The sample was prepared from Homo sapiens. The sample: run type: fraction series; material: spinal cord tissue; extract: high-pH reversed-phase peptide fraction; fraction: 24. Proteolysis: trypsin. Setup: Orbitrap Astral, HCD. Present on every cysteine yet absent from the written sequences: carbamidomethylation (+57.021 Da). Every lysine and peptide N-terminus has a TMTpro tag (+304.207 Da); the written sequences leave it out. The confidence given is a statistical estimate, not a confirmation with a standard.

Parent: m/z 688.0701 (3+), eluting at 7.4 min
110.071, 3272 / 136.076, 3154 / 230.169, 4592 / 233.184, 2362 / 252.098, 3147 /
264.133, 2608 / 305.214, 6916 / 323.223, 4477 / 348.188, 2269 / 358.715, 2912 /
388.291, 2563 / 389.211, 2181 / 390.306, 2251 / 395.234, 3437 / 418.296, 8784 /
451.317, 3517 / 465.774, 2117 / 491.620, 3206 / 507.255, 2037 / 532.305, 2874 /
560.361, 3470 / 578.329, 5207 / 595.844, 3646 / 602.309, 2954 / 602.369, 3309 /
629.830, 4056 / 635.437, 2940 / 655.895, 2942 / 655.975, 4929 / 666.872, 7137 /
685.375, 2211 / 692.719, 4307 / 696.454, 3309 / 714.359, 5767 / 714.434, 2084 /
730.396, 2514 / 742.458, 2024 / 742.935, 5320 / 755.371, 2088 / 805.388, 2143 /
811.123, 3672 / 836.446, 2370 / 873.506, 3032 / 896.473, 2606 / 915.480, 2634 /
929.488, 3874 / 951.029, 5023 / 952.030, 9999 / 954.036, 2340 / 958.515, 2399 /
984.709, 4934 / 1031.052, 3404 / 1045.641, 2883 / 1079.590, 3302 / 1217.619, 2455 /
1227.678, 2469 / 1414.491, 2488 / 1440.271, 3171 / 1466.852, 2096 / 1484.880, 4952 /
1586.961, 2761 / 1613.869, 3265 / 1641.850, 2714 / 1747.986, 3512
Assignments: {"305.214": "cleaved tag", "418.296": "b(1)", "451.317": "y(1)", "578.329": "b(2)", "602.369": "y(8)²⁺", "742.935": "y(11)²⁺", "873.506": "y(5)-NH3", "1466.852": "y(11)-H2O"}
Likeliest peptide: ICPPSSLLPADRK
P(correct): 90%
Modified residues: only the fixed ones
Formula: C79[13C]14H158N20[15N]4O25S
Calculated monoisotopic mass: 2061.1902 Da
Backbone bonds with an ion: 4 of 12
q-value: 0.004
Observed mass: 2061.188 Da